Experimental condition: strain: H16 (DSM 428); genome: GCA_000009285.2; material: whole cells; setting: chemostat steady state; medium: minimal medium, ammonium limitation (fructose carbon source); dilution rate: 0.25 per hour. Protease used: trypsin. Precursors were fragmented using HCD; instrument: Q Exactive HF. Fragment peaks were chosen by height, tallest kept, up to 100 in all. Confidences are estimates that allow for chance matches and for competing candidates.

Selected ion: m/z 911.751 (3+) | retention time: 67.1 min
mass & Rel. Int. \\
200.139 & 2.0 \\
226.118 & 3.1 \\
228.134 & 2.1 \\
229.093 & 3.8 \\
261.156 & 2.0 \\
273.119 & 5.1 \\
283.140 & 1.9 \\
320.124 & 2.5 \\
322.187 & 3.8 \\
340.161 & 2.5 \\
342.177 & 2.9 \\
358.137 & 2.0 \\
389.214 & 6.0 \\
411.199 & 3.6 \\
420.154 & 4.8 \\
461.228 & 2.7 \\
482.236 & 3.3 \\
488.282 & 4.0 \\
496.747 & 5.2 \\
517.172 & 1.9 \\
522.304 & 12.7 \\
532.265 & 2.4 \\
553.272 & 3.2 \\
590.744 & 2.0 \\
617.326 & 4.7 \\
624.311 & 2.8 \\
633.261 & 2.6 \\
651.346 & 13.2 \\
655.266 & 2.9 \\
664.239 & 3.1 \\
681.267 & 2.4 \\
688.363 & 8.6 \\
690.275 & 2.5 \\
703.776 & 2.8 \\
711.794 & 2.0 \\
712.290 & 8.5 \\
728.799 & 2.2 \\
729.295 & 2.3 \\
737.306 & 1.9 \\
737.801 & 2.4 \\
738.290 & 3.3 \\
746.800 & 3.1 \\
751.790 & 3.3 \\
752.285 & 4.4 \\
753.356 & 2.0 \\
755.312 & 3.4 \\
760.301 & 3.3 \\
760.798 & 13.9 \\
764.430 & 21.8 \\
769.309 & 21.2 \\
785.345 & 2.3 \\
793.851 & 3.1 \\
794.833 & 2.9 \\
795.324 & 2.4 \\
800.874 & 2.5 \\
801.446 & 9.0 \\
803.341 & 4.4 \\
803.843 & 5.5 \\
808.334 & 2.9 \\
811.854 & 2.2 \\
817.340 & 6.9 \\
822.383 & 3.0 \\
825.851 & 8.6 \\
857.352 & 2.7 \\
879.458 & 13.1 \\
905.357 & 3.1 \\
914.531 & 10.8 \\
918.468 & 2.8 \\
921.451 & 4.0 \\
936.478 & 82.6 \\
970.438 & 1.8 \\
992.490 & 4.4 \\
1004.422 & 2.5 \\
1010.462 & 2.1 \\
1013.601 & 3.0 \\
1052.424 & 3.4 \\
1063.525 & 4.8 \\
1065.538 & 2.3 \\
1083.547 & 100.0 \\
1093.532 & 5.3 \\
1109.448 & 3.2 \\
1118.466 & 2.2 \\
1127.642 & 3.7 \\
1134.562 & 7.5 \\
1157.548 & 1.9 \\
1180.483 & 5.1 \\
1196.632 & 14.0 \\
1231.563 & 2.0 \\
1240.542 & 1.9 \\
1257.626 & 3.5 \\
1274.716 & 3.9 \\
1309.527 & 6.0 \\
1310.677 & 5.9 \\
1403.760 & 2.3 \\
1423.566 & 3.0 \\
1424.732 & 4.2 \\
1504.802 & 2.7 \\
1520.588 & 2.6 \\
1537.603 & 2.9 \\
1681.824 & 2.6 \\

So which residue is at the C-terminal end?
Arginine [R].

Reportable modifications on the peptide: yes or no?
Modified: yes (oxidation on M4).

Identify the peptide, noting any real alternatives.
TGNM[Oxidation]NFSHFGAENNLFGDLESLFR
Estimated probability: 0.99
Also possible: none

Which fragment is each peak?
200.14: NL-CO internal, 228.13: NL internal, 229.09: NN internal, 273.12: b3, 320.12: FGD internal, 322.19: y2, 342.18: NNL internal, 358.14: ENN internal, 420.15: b4, 517.17: b5-NH3, 522.30: y4, 590.74: b11²⁺, 651.35: y5, 655.27: b12²⁺, 664.24: b6-NH3, 681.27: b6, 703.78: b13-NH3²⁺, 712.29: b13²⁺, 760.30: b14-H2O²⁺, 760.80: b14-NH3²⁺, 764.43: y6, 769.31: b14²⁺, 817.34: b15-NH3²⁺, 825.85: b15²⁺, 879.46: y7, 905.36: b8, 918.47: y8-H2O, 936.48: y8, 1052.42: b9, 1065.54: y9-H2O, 1083.55: y9, 1109.45: b10, 1157.55: y20²⁺, 1180.48: b11, 1196.63: y10, 1309.53: b12, 1310.68: y11, 1423.57: b13, 1520.59: b14-NH3, 1537.60: b14, 1681.82: y15
Further peaks fit a co-eluting peptide: FGVSAAAM[Oxidation]AVAAAPGAGGAAAAEEQTEFNVILAEVGANK (4+), giving 261.16: y2, 389.21: y4, 488.28: y5, 617.33: y6, 688.36: y7, 801.45: y8, 822.38: b9, 914.53: y9, 921.45: b10, 992.49: b11, 1013.60: y10, 1063.53: b12, 1127.64: y11, 1134.56: b13, 1274.72: y12, 1403.76: y13, 1504.80: y14